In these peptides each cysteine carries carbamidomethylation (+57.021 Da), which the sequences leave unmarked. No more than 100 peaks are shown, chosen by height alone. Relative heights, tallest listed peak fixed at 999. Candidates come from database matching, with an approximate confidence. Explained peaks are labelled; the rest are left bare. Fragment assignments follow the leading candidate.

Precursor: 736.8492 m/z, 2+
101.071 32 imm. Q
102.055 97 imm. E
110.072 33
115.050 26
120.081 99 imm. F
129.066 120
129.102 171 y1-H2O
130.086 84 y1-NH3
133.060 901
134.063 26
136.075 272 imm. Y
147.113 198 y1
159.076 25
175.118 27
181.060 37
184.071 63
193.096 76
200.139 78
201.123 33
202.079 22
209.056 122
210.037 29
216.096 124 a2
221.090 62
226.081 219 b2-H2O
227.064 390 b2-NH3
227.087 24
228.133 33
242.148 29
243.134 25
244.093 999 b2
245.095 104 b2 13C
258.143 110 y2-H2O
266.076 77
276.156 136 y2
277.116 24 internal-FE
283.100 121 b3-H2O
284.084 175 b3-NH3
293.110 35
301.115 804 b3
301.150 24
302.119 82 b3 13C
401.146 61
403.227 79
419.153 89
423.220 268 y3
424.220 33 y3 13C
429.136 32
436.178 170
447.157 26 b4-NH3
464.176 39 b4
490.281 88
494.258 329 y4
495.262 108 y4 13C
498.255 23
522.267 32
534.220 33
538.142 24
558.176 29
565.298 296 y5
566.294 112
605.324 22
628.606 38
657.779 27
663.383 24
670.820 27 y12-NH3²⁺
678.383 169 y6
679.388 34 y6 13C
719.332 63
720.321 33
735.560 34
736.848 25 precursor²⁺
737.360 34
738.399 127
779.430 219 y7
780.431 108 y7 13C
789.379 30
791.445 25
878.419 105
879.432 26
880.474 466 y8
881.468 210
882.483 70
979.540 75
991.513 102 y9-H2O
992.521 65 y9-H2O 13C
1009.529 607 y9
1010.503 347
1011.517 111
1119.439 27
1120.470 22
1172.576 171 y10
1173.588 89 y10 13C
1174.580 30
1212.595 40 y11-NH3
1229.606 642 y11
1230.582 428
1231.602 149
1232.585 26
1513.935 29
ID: DQGYETTLAAFEK
Probability: 99%
Modifications: none; Theoretical neutral mass: 1471.6831 Da; Precursor mass error: +0.5 ppm; Protein match: Glyoxal reductase (yvgN, O32210); Measured neutral mass: 1471.684 Da; Residues the ladder does not order: D1-Q2

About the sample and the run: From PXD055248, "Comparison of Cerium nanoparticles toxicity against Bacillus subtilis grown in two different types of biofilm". Sample: Bacillus subtilis. Recorded for this sample: strain: NCIB3610. Proteolysis: trypsin. These spectra were measured on Q Exactive.